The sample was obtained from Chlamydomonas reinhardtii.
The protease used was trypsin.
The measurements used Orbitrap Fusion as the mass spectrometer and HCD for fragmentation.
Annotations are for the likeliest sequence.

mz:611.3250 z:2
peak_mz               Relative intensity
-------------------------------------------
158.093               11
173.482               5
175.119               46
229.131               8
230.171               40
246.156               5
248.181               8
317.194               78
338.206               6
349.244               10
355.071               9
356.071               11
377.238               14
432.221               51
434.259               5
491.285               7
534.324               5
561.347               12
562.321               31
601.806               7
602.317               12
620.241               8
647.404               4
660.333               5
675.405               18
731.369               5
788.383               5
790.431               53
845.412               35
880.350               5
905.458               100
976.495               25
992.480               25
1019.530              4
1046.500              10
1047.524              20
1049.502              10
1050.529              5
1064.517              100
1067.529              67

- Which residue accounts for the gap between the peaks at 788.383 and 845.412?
  The observed gap, 57.029, agrees with the residue mass of glycine (G), 57.021.

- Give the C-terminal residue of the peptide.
  R, arginine.

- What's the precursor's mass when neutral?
  Multiplying (m/z − 1.00728) by 2 gives a neutral mass of 1220.635 Da.

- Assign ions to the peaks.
    175.119 y1 +R
  246.156 y2 +A
  317.194 y3 +A
  432.221 y4 +D
  660.333 y6 +ID
  731.369 y7 +A
  788.383 y8 +G
  845.412 y9 +G
  377.238 b1 +(+229.16)-F
  434.259 b2 +G
  491.285 b3 +G
  562.321 b4 +A
  675.405 b5 +I
  790.431 b6 +D
  905.458 b7 +D
  976.495 b8 +A
  1047.524 b9 +A
  158.093 y1-NH3
  229.131 y2-NH3
  349.244 a1
  534.324 a4
  647.404 a5
  602.317 prec-H2O(2+)
  230.171 whole tag

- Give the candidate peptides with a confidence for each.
  (+229.16)-FGGAIDDAAR (prob. 99%)

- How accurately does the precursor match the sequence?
  Calculated m/z 611.3249 implies an error of +0.2 ppm.

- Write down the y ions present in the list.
  y1, y2, y3, y4, y6, y7, y8 and y9.

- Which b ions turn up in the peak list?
  b1, b2, b3, b4, b5, b6, b7, b8 and b9.